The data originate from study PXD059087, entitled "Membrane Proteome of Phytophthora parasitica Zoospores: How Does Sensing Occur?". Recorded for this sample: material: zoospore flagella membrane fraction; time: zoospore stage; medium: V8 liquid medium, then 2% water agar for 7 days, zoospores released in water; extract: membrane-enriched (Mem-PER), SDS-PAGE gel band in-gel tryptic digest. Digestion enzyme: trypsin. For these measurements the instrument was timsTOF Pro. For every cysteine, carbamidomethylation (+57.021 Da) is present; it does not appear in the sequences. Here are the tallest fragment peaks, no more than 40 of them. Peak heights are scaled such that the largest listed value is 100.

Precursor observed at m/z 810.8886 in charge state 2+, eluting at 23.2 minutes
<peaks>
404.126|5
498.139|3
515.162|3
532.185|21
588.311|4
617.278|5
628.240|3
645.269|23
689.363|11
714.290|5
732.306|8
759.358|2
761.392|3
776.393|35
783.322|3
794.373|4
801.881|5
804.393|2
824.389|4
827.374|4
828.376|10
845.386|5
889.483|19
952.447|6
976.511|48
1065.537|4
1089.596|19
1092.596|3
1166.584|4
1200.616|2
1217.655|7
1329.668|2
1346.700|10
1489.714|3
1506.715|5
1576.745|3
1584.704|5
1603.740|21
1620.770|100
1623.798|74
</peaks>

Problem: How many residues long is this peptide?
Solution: Peptide length = 14 residues.

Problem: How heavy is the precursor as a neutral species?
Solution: The expression (m/z − 1.00728) × 2 evaluates to 1619.763 Da.

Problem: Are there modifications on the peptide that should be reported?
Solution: No, none.

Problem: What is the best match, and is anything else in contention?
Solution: NCEQLSLSTNAIDR
Probability: 0.99

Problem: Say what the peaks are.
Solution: b3 404.126, b4-NH3 515.162, b4 532.185, y5 588.311, a5 617.278, b5-NH3 628.240, b5 645.269, y6 689.363, b6-H2O 714.290, b6 732.306, y7 776.393, precursor-H2O(2+) 801.881, b7-H2O 827.374, b7 845.386, y8 889.483, y9 976.511, y10 1089.596, y11 1217.655, y12-NH3 1329.668, y12 1346.700, y13-NH3 1489.714, precursor 1620.770

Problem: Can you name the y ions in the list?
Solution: y5, y6, y7, y8, y9, y10, y11 and y12.

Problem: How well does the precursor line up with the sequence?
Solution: A theoretical m/z of 810.8859 puts the error at +3.3 ppm.

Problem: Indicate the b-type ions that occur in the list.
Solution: b3, b4, b5, b6 and b7.